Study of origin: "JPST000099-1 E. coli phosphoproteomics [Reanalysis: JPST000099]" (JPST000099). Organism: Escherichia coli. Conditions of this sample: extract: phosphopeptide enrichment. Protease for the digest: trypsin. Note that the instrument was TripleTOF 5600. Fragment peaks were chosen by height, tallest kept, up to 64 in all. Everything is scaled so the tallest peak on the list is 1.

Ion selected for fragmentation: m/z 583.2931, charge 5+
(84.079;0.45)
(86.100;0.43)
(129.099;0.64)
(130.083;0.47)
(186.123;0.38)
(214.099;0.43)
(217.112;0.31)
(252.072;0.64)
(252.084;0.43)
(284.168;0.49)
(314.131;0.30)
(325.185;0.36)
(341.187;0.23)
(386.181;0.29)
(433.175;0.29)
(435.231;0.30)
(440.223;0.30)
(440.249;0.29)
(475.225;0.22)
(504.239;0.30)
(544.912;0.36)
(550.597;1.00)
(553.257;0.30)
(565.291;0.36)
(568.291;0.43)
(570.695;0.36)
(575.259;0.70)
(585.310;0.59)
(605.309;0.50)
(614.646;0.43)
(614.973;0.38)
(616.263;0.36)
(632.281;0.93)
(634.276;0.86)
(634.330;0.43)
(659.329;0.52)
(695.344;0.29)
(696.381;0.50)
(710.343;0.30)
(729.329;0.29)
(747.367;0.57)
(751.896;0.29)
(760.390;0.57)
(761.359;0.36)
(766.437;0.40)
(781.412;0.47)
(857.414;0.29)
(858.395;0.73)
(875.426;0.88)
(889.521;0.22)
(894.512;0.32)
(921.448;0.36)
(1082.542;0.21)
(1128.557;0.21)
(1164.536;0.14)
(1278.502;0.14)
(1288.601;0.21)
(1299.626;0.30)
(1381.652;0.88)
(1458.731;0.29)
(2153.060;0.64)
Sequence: RM[+15.9949]EAAGKPTDKPNLVC[+57.0215]GPVQIC[+57.0215]W[+3.9949]HK
Conf.: tentative
Also possible: none in contention
Marked peaks: 84.079 = immonium K-NH3; 284.168 = y2; 325.185 = int. PNL; 440.223 = b4-CH4SO; 575.259 = b5; 614.646 = b17³⁺; 616.263 = y4-H2O; 632.281 = b6; 634.276 = y4; 696.381 = b7-CH4SO; 747.367 = y5; 760.390 = b7; 857.414 = b8; 858.395 = y6-NH3; 875.426 = y6; 921.448 = b17²⁺; 1128.557 = y9; 1288.601 = y10; 2153.060 = y18